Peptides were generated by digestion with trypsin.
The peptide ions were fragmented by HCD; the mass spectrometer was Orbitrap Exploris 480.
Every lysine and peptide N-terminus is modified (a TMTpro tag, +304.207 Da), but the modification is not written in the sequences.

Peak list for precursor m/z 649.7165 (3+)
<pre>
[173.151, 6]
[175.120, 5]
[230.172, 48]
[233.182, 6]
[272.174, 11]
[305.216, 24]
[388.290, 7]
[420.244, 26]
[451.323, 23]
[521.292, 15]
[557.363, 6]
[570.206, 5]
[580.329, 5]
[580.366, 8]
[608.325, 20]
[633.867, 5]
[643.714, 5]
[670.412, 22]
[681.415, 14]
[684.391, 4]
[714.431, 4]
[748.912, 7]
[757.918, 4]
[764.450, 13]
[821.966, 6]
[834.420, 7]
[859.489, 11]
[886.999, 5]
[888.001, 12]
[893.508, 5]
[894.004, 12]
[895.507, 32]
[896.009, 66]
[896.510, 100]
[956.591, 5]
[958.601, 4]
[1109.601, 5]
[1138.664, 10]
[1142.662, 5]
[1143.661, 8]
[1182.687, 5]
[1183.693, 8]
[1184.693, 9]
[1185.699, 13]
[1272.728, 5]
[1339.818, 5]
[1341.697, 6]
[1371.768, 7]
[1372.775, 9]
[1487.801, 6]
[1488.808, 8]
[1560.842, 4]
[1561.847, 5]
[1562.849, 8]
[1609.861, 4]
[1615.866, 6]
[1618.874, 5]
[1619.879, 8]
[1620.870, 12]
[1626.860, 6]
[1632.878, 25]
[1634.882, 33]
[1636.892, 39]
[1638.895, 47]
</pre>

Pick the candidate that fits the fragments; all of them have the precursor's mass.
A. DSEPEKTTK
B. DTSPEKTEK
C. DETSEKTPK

Result: B, DTSPEKTEK. Matched b and y ions: 4 for A, 14 for B and 4 for C.

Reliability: 99%
Fragment ions:
- 305.216: tag ion
- 420.244: b_1
- 451.323: y_1
- 521.292: b_2
- 557.363: y_4^2
- 580.329: a_3
- 580.366: y_2
- 608.325: b_3
- 633.867: b_6^2
- 643.714: parent-H2O^3
- 670.412: y_6^2
- 681.415: y_3
- 684.391: b_7^2
- 748.912: b_8^2
- 764.450: y_8^2
- 834.420: b_5
- 1339.818: y_6